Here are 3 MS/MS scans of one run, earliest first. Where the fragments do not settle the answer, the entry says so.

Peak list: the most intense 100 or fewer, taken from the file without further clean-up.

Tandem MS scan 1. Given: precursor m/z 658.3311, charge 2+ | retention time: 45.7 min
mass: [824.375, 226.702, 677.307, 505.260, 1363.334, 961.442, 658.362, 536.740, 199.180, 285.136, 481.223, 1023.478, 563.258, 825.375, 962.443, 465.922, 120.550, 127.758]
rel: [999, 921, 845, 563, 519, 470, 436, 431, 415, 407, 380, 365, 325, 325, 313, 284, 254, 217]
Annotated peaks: y(4) (505.26), y(6) +GD (677.31), y(7) +F (824.38), y(8) +H (961.44), y(8)^2 (481.22), y(9)-NH3^2 (536.74), a(2) (199.18), int(HF) (285.14), y(7) 13C (825.38), y(8) 13C (962.44)
Putative peptide: ILQHFGDGLC[Carbamidomethyl]R (very likely)
Calculated mass: 1314.6503 Da | Error: -2.0 ppm | Share of listed intensity explained: 61% | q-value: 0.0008

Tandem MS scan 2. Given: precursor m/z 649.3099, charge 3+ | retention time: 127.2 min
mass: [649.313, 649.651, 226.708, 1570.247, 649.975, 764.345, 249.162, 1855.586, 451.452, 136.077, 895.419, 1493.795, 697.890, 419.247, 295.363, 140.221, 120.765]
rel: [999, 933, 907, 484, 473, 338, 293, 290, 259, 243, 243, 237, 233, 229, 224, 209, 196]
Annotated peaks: b(3) +YVR (419.25), b(12)^2 (764.35), precursor^3 (649.31), imm Y (136.08), precursor^3 13C (649.65)
Putative peptide: YVRYESELQM[Oxidation]PDIMR (toss-up) / YVRYESELQMPDIM[Oxidation]R (long shot)

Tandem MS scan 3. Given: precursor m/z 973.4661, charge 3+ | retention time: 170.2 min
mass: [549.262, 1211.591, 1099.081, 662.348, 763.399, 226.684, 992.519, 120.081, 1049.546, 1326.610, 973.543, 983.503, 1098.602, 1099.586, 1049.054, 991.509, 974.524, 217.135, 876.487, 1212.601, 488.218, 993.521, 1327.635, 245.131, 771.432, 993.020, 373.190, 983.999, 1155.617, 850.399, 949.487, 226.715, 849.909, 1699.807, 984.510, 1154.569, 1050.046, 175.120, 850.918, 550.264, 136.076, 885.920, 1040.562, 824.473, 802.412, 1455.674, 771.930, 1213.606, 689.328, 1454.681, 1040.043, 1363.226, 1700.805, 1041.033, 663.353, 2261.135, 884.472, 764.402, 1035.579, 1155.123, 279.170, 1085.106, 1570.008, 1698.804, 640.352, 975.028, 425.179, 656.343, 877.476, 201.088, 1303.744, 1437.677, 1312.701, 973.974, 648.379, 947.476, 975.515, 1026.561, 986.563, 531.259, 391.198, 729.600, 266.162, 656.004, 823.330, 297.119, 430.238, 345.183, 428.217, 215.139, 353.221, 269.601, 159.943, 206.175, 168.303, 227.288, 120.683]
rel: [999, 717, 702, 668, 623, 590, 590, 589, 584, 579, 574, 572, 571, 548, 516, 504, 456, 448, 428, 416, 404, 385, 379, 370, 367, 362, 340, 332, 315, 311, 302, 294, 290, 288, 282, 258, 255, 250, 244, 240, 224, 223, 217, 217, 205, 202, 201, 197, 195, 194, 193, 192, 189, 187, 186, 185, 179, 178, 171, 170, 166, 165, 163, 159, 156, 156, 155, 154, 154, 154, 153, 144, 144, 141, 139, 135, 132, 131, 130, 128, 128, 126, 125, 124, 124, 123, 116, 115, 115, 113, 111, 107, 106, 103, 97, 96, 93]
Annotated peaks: y(1) +R (175.12), y(3) +SE (391.20), y(5) +GT (549.26), y(6) +I (662.35), y(7) +T (763.40), y(8) +L (876.49), y(9) +D (991.51), y(10) +Y (1154.57), y(11) +G (1211.59), y(12) +D (1326.61), y(13) +Q (1454.68), y(15) +PF (1698.80), y(15)^2 (849.91), b(8) (802.41), b(9) +F (949.49), y(3)-H2O (373.19), y(5)-H2O (531.26), y(8)-NH3^2 (430.24), y(13)-NH3 (1437.68), int(PFQD) (488.22), imm F (120.08), imm Y (136.08), y(5) 13C (550.26), y(6) 13C (663.35), y(7) 13C (764.40), y(9) 13C (992.52), y(9) 13C2 (993.52), y(11) 13C (1212.60), y(11) 13C2 (1213.61), y(13) 13C (1455.67), y(15) 13C (1699.81), y(15) 13C2 (1700.81)
Putative peptide: LASC[Carbamidomethyl]LSAVFAEAPFQDGYDLTIGTSER (near certain)
Calculated mass: 2917.3804 Da | Error: -1.3 ppm | Share of listed intensity explained: 42% | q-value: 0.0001

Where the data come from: The sample analysed here came from Homo sapiens. Sample conditions: strain: HEK293T; material: nuclear extract; extract: pull-down with biotinylated G4-containing core promoter DNA; treatment: vehicle (DMSO). The digesting enzyme was trypsin. Mass spectrometer: Orbitrap Exploris 480. Fragmentation method: HCD.